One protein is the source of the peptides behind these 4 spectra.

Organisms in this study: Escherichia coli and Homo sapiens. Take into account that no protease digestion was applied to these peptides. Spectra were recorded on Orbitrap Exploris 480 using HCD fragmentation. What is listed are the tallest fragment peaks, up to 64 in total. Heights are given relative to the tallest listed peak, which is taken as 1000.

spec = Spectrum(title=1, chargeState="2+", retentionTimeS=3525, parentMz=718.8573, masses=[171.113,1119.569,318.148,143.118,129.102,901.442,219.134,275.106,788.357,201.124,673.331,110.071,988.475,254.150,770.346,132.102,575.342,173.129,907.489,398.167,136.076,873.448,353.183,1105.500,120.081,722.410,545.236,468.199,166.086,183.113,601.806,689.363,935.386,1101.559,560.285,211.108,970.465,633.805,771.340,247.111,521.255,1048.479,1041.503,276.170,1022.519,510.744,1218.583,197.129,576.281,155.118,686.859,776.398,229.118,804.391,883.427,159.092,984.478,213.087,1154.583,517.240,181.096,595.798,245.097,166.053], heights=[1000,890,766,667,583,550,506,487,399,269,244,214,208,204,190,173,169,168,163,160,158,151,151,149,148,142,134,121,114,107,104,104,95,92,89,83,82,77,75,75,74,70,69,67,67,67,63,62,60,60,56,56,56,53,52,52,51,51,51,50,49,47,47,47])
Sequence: AVM(+15.99)PDGQFKDISL
Match probability: 99%
Close rivals: none close
Peak labels:
y1 132.10
y2 219.13
y5 575.34
y6 722.41
y8 907.49
y9 1022.52
y10 1119.57
y10^2+ 560.29
y11^2+ 633.81
b2 171.11
b3 318.15
b10 1105.50
b11 1218.58
y2-H2O 201.12
y10-H2O 1101.56
y11-CH4SO^2+ 601.81
b3-CH4SO 254.15
b10-CH4SO 1041.50
b11-CH4SO 1154.58
a2 143.12
parent-CH4SO^2+ 686.86
internal-PD 213.09
internal-DI 229.12
internal-M(+15.99)P 245.10
internal-VM(+15.99) 247.11
internal-FK 276.17
internal-PDGQ 398.17
internal-PDGQF 545.24
internal-PDGQFK 673.33
imm(F) 120.08

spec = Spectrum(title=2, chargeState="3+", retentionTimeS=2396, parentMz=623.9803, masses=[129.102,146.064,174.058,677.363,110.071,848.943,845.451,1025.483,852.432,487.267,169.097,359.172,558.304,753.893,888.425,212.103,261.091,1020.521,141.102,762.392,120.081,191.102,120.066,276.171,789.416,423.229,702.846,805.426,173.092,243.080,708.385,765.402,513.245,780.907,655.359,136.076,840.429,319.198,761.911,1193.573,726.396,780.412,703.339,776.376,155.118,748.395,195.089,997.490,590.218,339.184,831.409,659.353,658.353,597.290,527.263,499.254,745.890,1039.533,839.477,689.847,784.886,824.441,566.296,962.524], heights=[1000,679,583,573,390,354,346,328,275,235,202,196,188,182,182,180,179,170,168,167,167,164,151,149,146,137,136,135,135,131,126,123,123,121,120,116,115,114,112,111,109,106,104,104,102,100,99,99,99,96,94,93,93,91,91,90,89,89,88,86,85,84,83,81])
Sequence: (+42.01)-MSSGNAKIGHPAPNFKAT
Match probability: 99%
Close rivals: none close
Peak labels:
y1 120.07
y2 191.10
y3 319.20
y6 677.36
y6^2+ 339.18
y7 748.40
y8 845.45
y8^2+ 423.23
y10 1039.53
y15^2+ 761.91
y16^2+ 805.43
y17^2+ 848.94
y17^3+ 566.30
b1 174.06
b2 261.09
b8 831.41
b9 888.43
b10 1025.48
b10^2+ 513.25
b12 1193.57
b12^2+ 597.29
b15^2+ 776.38
y2-H2O 173.09
y6-H2O 659.35
b2-H2O 243.08
a1 146.06
a10 997.49
internal-PA-CO 141.10
internal-PA 169.10
internal-GH 195.09
internal-PN 212.10
internal-FK 276.17
internal-PNF 359.17
internal-PNFK 487.27
internal-PAPNF 527.26
internal-PNFKA 558.30
internal-PAPNFK 655.36
imm(H) 110.07
imm(F) 120.08

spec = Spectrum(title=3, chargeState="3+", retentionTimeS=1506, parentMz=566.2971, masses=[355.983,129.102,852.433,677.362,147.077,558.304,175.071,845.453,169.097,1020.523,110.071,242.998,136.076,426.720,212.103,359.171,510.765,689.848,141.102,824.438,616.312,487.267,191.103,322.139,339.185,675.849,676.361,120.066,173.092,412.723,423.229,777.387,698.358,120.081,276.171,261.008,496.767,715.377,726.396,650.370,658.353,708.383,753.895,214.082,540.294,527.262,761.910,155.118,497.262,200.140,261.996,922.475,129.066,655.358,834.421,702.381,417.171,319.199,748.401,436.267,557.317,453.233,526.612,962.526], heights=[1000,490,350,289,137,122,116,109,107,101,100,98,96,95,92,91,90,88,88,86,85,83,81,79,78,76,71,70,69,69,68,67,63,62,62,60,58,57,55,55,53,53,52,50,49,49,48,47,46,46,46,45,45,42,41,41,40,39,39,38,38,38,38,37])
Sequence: SSGNAKIGHPAPNFKAT
Match probability: 99%
Close rivals: none close
Peak labels:
y1 120.07
y2 191.10
y3 319.20
y6 677.36
y6^2+ 339.19
y7 748.40
y8 845.45
y8^2+ 423.23
y15^2+ 761.91
b2 175.07
b5 417.17
b7 658.35
b8 715.38
b9 852.43
b9^2+ 426.72
b11 1020.52
b11^2+ 510.77
b13^2+ 616.31
b14^2+ 689.85
b15^2+ 753.90
y2-H2O 173.09
b3-H2O 214.08
b6-H2O 527.26
b9-H2O 834.42
a2 147.08
a9 824.44
internal-PA-CO 141.10
internal-PA 169.10
internal-AK 200.14
internal-PN 212.10
internal-FK 276.17
internal-PNF 359.17
internal-KIGH 436.27
internal-PNFK 487.27
internal-PNFKA 558.30
internal-PAPNFK 655.36
imm(H) 110.07
imm(F) 120.08

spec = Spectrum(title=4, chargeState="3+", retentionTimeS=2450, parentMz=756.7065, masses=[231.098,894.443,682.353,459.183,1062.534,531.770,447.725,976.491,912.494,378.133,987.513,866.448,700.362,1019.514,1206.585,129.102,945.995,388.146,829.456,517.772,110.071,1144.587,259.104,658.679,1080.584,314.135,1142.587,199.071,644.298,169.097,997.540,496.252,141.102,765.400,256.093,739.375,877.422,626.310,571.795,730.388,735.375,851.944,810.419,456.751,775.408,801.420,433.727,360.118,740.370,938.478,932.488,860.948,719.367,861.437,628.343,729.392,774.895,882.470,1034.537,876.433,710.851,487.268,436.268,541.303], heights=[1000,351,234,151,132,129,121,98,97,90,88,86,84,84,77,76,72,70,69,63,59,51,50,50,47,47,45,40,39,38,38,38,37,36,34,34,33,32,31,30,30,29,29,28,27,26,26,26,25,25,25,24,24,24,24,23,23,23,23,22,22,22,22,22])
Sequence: (+42.01)-SSGNAKIGHPAPNFKATAVM(+15.99)PD
Match probability: 99%
Close rivals: none close
Peak labels:
y2 231.10
y3 378.13
y11 1206.59
b4 388.15
b5 459.18
b7 700.36
b9 894.44
b9^2+ 447.73
b10^2+ 496.25
b11 1062.53
b11^2+ 531.77
b14^2+ 710.85
b15^2+ 774.90
b16^2+ 810.42
b17^2+ 860.95
b19^2+ 946.00
b20^2+ 1019.51
y3-CH4SO 314.14
y11-CH4SO 1142.59
b2-H2O 199.07
b3-H2O 256.09
b7-H2O 682.35
b8-H2O 739.38
b9-H2O 876.43
b9-NH3 877.42
b16-H2O^2+ 801.42
b17-H2O^2+ 851.94
a9 866.45
a11 1034.54
parent-CH4SO^3+ 735.38
internal-PA-CO 141.10
internal-PA 169.10
internal-SGN 259.10
internal-KIGH 436.27
internal-PNFK 487.27
imm(H) 110.07

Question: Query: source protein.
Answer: Peroxiredoxin-1 (PRDX1, Q06830, Homo sapiens).

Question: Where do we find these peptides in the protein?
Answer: MSSGNAKIGHPAPNFKAT (1-18), SSGNAKIGHPAPNFKAT (2-18), SSGNAKIGHPAPNFKATAVMPD (2-23), AVMPDGQFKDISL (19-31).

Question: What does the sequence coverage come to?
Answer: Sequence coverage is 16% (31 of 199 residues).